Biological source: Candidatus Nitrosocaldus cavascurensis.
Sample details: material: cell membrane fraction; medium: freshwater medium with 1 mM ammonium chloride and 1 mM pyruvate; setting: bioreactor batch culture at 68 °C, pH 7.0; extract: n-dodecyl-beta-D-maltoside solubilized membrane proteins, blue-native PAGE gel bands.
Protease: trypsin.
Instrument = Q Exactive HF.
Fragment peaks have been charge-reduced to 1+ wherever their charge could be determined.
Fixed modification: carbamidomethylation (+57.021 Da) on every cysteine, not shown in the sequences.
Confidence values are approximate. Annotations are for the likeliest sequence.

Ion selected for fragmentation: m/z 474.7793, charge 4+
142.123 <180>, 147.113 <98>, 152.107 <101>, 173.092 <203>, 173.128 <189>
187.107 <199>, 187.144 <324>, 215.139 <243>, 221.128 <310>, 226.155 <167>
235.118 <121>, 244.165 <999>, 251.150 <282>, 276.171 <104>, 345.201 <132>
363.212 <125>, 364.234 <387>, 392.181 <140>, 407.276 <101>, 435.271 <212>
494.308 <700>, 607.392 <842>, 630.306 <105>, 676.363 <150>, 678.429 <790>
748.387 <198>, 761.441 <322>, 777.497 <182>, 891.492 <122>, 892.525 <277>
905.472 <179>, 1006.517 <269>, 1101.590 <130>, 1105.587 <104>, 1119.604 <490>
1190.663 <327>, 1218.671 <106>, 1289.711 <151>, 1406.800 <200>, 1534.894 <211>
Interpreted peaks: 147.113 y1 | 187.144 a2 | 215.139 b2 | 226.155 y2-H2O | 235.118 HP internal | 244.165 y2 | 251.150 LH internal | 276.171 FK internal | 363.212 y3-H2O | 364.234 ILH internal | 435.271 AILH internal | 494.308 y4 | 607.392 y5 | 676.363 b6 | 678.429 y6 | 777.497 y7 | 891.492 b8 | 892.525 y8 | 1101.590 b10-H2O | 1119.604 b10 | 1218.671 b11 | 1289.711 b12 | 1406.800 y13 | 1534.894 y14
Sequence: LTFKADKSIDVAILHPK
ID confidence: 0.99
Mods: none | Formula: C88H146N22O24 | Cleavages seen: 12 of 16 | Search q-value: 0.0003 | Protein's organism: Candidatus Nitrosocaldus | Neutral mass: 1895.088 Da